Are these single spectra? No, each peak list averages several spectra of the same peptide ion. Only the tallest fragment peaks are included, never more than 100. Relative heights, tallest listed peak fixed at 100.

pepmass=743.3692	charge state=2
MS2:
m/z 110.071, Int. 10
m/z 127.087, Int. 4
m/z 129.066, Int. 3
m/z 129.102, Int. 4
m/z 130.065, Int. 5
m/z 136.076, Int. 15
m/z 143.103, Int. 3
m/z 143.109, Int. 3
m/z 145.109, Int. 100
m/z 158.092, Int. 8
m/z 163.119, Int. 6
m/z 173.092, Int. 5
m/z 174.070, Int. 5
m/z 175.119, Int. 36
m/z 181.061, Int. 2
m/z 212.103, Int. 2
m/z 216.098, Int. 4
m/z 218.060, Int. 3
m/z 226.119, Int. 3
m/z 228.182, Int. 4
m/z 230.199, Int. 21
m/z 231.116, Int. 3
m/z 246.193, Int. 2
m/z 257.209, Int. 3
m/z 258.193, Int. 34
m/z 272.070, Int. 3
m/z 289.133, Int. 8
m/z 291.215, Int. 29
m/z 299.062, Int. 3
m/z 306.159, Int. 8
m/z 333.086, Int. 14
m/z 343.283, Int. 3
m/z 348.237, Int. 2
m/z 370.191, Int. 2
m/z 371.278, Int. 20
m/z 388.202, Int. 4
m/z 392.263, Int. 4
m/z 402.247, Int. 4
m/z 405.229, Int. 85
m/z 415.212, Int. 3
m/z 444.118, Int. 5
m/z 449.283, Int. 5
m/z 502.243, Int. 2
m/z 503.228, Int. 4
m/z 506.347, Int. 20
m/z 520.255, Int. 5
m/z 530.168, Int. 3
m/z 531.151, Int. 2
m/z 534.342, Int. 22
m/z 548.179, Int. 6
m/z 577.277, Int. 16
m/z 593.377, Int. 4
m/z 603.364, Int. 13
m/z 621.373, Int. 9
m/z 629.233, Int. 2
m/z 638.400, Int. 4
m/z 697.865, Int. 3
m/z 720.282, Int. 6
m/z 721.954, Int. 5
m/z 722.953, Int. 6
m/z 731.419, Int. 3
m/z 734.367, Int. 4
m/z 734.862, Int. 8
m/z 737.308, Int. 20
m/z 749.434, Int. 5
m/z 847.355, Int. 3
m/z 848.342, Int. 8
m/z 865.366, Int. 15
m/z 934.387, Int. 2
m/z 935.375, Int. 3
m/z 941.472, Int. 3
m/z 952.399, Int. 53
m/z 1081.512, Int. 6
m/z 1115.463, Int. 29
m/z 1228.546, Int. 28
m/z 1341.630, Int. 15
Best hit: [iTRAQ4plex]-ILYSQC[Carbamidomethyl]GDVMR
Posterior probability: 0.99
Chemical formula: C60[13C]3H104N17[15N]O19S2 | Share of listed intensity explained: 78% | Cleavages seen: 10 of 10 | Order taken from the database: none
Matched peaks: intact tag = 145.109, y3 = 405.229, y8 = 952.399, y1 = 175.119, b1 = 258.193, y9 = 1115.463, y10 = 1228.546, b3 = 534.342, a1 = 230.199, y6 = 737.308, b2 = 371.278, a3 = 506.347, y5 = 577.277, imm Y = 136.076, y7 = 865.366, int. C[Carbamidomethyl]GD = 333.086, b4-18 = 603.364, b4 = 621.373, y1-17 = 158.092, y2 = 306.159, y7-17 = 848.342, precursor-17^2+ = 734.862, y6-17 = 720.282, b8 = 1081.512, b5 = 749.434, y4 = 520.255, a4 = 593.377, int. SQ = 216.098, y4-17 = 503.228, precursor-18^2+ = 734.367, y3-17 = 388.202, b5-18 = 731.419, int. C[Carbamidomethyl]G = 218.060, y8-17 = 935.375, a2 = 343.283, y7-18 = 847.355, int. VM = 231.116, y4-18 = 502.243, y8-18 = 934.387

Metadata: Sample organism: Plasmodium falciparum. These are HCD spectra.